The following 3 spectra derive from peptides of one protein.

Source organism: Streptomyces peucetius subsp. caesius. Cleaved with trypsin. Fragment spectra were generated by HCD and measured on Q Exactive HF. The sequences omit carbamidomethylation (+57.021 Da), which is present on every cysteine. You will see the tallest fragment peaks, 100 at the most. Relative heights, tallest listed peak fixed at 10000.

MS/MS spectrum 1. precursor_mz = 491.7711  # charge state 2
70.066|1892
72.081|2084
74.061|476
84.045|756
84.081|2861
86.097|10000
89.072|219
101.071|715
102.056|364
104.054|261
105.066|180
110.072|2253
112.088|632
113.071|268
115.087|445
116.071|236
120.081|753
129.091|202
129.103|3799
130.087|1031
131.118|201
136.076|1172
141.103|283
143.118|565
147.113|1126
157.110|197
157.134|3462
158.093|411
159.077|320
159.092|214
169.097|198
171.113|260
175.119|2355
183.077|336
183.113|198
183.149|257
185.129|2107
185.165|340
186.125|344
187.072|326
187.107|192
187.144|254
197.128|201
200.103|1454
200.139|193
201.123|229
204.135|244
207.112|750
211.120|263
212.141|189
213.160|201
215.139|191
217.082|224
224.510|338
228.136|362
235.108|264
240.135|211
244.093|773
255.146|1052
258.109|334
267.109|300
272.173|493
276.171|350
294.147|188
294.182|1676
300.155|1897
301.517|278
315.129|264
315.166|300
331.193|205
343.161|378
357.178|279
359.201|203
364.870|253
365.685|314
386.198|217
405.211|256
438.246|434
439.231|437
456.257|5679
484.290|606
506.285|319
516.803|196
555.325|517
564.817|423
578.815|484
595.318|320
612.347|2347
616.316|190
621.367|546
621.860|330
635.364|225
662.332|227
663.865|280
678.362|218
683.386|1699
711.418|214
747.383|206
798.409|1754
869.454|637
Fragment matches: y(1) +R (175.119) | y(2) +P (272.173) | y(3) +S (359.201) | y(4) +P (456.257) | y(5) +V (555.325) | y(6) +G (612.347) | y(7) +A (683.386) | y(8) +D (798.409) | y(9) +A (869.454) | b(2) +LA (185.129) | b(3) +D (300.155) | y(1)-H2O (157.110) | y(1)-NH3 (158.093) | y(2)-NH3 (255.146) | y(4)-H2O (438.246) | y(4)-NH3 (439.231) | y(6)-NH3 (595.318) | a(2) (157.134) | int(AD-CO) (159.077) | int(AD) (187.072) | int(VP) (197.128) | int(AGV) (228.136) | int(DAG) (244.093) | int(ADA) (258.109) | int(ADAG) (315.129) | int(DAGV) (343.161) | immonium P (70.066) | immonium V (72.081) | immonium L/I (86.097) | immonium R-NH3 (112.088)
Call: LADAGVPSPR (prob. 99%)

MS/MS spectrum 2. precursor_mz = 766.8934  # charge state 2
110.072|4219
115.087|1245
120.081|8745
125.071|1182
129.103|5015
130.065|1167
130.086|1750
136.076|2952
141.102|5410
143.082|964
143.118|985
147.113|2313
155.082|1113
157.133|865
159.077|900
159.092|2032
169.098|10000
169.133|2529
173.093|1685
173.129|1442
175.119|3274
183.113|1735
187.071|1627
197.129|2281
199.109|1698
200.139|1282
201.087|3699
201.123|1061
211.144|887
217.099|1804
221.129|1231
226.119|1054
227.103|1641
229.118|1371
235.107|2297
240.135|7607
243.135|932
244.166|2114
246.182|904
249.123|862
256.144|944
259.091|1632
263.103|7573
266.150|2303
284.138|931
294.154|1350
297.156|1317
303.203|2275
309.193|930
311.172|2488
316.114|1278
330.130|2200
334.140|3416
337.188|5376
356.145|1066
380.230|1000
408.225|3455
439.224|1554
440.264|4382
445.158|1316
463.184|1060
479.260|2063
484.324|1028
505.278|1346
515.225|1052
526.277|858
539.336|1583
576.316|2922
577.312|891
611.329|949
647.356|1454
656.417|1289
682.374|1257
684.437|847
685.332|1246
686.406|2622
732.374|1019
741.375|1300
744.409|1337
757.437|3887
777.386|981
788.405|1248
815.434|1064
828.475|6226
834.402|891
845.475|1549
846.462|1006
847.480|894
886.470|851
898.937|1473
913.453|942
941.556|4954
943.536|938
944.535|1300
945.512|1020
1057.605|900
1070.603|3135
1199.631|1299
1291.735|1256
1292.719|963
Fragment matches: y(1) +K (147.113) | y(2) +V (246.182) | y(3) +G (303.203) | y(4) +H (440.264) | y(5) +V (539.336) | y(6) +F (686.406) | y(7) +A (757.437) | y(8) +A (828.475) | y(9) +L (941.556) | y(10) +E (1070.603) | b(2) +FD (263.103) | b(3) +A (334.140) | b(4) +E (463.184) | y(1)-H2O (129.103) | y(1)-NH3 (130.086) | a(2) (235.107) | int(VHG) (294.154) | int(DAE) (316.114) | int(AEE) (330.130) | int(DAEE) (445.158) | immonium H (110.072) | immonium F (120.081)
Call: FDAEELAAFVHGVK (prob. 99%)

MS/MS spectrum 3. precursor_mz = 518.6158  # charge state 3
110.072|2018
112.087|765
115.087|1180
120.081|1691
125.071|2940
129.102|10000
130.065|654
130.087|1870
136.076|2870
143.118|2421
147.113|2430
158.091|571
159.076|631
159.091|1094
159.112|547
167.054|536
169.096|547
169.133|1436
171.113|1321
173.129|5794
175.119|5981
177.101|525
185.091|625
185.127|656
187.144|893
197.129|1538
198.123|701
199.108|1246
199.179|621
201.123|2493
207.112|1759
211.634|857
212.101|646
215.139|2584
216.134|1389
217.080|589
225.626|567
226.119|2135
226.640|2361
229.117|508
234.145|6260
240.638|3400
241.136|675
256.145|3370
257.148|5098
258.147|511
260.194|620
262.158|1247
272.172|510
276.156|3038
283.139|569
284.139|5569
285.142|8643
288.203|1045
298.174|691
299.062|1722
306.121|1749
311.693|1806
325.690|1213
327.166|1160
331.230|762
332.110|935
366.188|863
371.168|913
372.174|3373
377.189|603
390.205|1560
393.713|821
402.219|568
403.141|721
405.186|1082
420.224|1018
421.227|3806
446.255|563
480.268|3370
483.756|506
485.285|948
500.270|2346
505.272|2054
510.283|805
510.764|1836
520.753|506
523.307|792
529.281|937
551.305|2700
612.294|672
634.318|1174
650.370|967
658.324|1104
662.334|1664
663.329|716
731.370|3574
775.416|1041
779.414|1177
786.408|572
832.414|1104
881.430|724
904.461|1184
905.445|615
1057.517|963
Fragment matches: y(1) +K (147.113) | y(2) +L (260.194) | y(3) +A (331.230) | y(4) +D (446.255) | y(6) +SE (662.334) | y(7) +L (775.416) | y(8) +E (904.461) | b(4) (480.268) | b(4)++ (240.638) | b(5) +A (551.305) | b(5)++ (276.156) | b(6) +V (650.370) | b(6)++ (325.690) | b(7) +E (779.414) | b(7)++ (390.205) | b(11)++ (612.294) | y(1)-H2O (129.102) | y(1)-NH3 (130.087) | y(10)-NH3++ (529.281) | a(5) (523.307) | immonium H (110.072) | immonium R-NH3 (112.087)
Call: SRVHAVELSEDALK (prob. 99%)

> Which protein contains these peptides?
Release factor glutamine methyltransferase (prmC, A0ABY6IFA8).

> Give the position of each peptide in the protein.
LADAGVPSPR (15-24), FDAEELAAFVHGVK (25-38), SRVHAVELSEDALK (136-149).

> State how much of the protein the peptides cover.
38 of its 281 residues (14%).